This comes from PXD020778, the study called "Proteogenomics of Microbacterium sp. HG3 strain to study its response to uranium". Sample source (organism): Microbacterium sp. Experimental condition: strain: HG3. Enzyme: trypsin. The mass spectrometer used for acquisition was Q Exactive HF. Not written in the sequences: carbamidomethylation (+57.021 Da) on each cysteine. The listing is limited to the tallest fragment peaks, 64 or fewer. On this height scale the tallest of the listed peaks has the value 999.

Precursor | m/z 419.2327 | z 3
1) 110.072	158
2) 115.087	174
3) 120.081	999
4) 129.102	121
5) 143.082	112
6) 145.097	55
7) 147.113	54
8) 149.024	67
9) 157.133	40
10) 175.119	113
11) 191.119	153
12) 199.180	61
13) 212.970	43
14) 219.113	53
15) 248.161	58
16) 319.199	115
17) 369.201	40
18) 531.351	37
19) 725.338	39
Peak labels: 147.113 y1 +K, 248.161 y2 +T, 319.199 y3 +A, 531.351 y5 +IV, 725.338 b8, 129.102 y1-H2O, 110.072 imm H
Proposed sequence: GHGGMTALIVATK - 0.90
Mods: none | Monoisotopic mass: 1254.6754 Da | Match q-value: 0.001 | Neutral mass: 1254.676 Da | Order not fixed by the main ion series: G1-L8, I9-V10